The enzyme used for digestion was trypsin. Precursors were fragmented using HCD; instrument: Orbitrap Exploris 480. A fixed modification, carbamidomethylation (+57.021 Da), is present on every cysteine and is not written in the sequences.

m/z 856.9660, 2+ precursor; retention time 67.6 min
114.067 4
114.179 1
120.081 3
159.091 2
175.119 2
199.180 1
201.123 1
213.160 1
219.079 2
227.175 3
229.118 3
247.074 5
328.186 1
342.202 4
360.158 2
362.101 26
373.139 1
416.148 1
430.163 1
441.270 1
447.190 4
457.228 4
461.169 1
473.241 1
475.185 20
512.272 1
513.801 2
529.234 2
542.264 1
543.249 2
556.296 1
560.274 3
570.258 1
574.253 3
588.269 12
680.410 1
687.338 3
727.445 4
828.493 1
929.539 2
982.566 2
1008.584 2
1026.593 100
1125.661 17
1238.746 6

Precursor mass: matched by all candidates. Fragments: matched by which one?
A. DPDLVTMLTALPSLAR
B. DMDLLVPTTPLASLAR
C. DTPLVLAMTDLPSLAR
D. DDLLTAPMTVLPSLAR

DMDLLVPTTPLASLAR, listed as B. Matched b and y ions by option: 3 for A, 13 for B, 1 for C and 2 for D.

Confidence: very strong, 99%
Peak assignments:
175.119 → y1 +R
727.445 → y7
828.493 → y8 +T
929.539 → y9 +T
1026.593 → y10 +P
513.801 → y10 2+
1125.661 → y11 +V
1238.746 → y12 +L
247.074 → b2 +DM
362.101 → b3 +D
475.185 → b4 +L
588.269 → b5 +L
687.338 → b6 +V
1008.584 → y10-H2O
570.258 → b5-H2O
219.079 → a2
447.190 → a4
560.274 → a5
199.180 → int(LL-CO)
201.123 → int(SL)
213.160 → int(LV)
227.175 → int(LL)
229.118 → int(DL)
342.202 → int(DLL)
360.158 → int(MDL)
441.270 → int(DLLV)
473.241 → int(MDLL)